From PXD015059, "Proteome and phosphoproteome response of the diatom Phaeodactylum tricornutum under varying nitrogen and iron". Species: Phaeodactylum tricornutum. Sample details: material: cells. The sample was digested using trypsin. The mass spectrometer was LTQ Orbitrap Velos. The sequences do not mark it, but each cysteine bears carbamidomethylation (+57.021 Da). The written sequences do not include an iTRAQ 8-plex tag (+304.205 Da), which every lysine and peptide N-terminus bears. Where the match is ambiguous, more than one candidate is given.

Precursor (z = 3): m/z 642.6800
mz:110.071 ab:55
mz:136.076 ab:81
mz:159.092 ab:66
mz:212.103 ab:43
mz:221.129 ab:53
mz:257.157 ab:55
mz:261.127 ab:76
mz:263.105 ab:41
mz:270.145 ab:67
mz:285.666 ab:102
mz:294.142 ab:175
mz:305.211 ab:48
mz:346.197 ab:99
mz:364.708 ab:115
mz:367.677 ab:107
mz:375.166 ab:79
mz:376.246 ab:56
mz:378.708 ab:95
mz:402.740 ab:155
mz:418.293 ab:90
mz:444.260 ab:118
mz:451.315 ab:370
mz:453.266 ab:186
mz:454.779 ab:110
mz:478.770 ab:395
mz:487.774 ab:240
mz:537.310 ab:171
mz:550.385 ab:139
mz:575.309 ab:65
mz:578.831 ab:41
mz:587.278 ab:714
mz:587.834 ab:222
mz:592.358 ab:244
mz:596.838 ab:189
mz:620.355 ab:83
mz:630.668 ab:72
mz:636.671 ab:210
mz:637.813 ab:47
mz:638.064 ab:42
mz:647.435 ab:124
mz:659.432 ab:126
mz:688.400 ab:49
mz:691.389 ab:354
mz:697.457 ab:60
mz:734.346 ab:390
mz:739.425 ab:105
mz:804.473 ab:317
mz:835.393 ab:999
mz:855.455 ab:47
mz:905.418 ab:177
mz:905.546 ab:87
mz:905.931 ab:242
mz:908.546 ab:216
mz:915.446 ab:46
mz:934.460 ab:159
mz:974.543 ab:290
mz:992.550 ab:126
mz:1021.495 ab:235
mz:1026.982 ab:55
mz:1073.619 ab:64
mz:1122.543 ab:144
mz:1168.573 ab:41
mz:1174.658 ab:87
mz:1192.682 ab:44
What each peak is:
ion	m/z
y5	587.28
y5 2+	294.14
y6	734.35
y6 2+	367.68
y7	835.39
y8	934.46
y9	1021.50
y10	1122.54
b1	418.29
b3	620.36
b4	691.39
b5	804.47
b7	992.55
b9	1192.68
b7-H2O	974.54
b8-H2O	1073.62
b9-H2O	1174.66
a3	592.36
p-H2O 3+	636.67
cleaved tag	305.21
Leading candidate: ISDALTSVTFPEGER (prob. 99%)
Formula: C77[13C]7H136N21[15N]O29; Theoretical neutral mass: 1925.0049 Da; Precursor mass error: +6.9 ppm; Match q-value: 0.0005; Protein: cGMP-dependent protein kinase (PHATRDRAFT_3120, B7FQ87); Organism: Phaeodactylum tricornutum; Residues the ladder does not order: S2-D3, P11-R15